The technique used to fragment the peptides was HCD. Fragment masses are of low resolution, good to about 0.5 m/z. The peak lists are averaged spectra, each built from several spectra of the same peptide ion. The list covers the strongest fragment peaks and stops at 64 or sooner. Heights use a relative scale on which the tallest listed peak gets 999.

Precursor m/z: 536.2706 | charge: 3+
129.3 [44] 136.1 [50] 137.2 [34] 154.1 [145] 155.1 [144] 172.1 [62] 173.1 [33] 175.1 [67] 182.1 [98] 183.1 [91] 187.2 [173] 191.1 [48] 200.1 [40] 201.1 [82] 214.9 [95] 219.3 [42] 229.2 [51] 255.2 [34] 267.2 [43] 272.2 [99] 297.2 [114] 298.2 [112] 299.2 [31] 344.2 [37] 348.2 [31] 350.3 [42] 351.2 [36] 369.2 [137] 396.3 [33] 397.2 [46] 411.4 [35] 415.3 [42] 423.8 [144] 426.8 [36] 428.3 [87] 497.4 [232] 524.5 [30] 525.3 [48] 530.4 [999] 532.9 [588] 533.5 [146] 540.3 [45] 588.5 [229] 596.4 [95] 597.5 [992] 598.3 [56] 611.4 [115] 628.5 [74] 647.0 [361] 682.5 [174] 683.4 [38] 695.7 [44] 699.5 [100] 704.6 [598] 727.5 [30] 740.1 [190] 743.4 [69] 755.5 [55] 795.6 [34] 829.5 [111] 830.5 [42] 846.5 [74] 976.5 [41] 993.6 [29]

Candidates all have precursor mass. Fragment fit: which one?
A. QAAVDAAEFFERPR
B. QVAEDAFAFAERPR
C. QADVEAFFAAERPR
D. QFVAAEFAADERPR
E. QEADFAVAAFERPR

Which one? C, QADVEAFFAAERPR.

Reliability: very high, 99%
Annotated peaks:
172.1 a2
175.1 y1
182.1 b2-H2O
200.1 b2
214.9 y3²⁺
255.2 y2-NH3
272.2 y2
297.2 b3-H2O
396.3 b4-H2O
397.2 b4-NH3
423.8 y7²⁺
428.3 y3
497.4 y8²⁺
525.3 b5-H2O
530.4 precursor-H2O³⁺
532.9 y9²⁺
540.3 y4-NH3
588.5 y10-H2O²⁺
596.4 b6-H2O
597.5 y10²⁺
611.4 y5-NH3
628.5 y5
647.0 y11²⁺
682.5 y6-NH3
683.4 y6-NH3 M+1
699.5 y6
704.6 y12²⁺
740.1 y13²⁺
829.5 y7-NH3
830.5 y7-NH3 M+1
846.5 y7
993.6 y8